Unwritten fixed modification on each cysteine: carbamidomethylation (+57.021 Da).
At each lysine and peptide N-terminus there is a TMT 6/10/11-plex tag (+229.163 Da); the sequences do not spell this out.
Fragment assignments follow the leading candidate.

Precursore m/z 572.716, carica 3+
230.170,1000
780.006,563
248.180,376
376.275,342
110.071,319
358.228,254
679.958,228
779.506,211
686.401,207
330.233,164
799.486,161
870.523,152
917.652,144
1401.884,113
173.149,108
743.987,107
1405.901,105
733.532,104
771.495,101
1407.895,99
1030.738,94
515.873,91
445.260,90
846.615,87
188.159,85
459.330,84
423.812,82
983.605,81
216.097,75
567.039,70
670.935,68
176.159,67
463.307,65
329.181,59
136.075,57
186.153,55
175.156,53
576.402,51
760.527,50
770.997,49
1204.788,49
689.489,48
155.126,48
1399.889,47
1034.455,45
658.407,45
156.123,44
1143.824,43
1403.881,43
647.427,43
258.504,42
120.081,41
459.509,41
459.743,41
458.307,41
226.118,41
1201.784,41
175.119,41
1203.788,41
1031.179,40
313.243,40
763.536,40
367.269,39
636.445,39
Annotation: 376.275: y1; 733.532: y2; 367.269: y2++; 846.615: y3; 423.812: y3++; 917.652: y4; 459.330: y4++; 1030.738: y5; 515.873: y5++; 1143.824: y6; 636.445: y7++; 679.958: y8++; 358.228: b1; 445.260: b2; 686.401: b4; 799.486: b5; 870.523: b6; 983.605: b7; 670.935: b8++; 330.233: a1; 658.407: a4; 771.495: a5; 567.039: p-NH3+++; 329.181: int. SQL; 230.170: cleaved tag
Peptide call: QSQLLALKK (prob. 99%)
PTMs: only the fixed ones; Molecular formula: C70[13C]12H145N16[15N]3O19; Calculated mass: 1715.1278 Da; Share of listed intensity explained: 53%; Bonds covered: 8 of 8; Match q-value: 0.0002; Taxon: Mus musculus

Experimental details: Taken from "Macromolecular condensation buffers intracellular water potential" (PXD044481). Species: Mus musculus. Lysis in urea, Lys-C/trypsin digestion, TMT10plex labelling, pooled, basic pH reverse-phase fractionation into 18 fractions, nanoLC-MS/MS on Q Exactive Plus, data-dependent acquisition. Experimental condition: material: primary lung fibroblasts; tmt channels: control, hypoosmotic, hyperosmotic, low temperature, high temperature (duplicates) mixed in one run. Digestion protease: trypsin. Fragmentation used: HCD.